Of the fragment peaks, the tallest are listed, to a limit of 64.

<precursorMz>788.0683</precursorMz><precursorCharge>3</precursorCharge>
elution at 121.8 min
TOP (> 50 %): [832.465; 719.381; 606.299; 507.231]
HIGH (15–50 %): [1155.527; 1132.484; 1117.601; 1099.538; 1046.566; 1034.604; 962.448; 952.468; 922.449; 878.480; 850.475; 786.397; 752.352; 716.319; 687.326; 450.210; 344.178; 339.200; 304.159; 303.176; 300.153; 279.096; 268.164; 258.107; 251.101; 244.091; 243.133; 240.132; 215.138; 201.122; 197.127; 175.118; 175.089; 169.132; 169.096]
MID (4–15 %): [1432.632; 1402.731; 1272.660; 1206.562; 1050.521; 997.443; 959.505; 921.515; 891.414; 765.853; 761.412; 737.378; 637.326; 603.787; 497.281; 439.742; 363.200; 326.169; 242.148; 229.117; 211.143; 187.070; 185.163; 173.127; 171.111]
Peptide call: AMQDAEVSKGDIGEVLLVGGMSR
Reliability: probable, 90%
Elemental formula: C98H168N28O35S2; Bonds covered: 10 of 22; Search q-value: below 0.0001; Residues the ladder does not order: A1-K9, G10-D11, G13-E14, G20-S22
Explained peaks: 175.089 -> a2+ | 175.118 -> y1+ | 300.153 -> int AEV | 450.210 -> y4+ | 507.231 -> y5+ | 606.299 -> y6+ | 716.319 -> b14++ | 719.381 -> y7+ | 765.853 -> b15++ | 832.465 -> y8+ | 1117.601 -> y11+ | 1132.484 -> b11+ | 1402.731 -> y14+

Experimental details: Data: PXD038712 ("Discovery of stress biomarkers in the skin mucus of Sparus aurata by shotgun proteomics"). The biological material was derived from Sparus aurata. Experimental condition: material: skin mucus; treatment: repeated net-handling. Protein digestion was performed with trypsin. The data come from Q Exactive.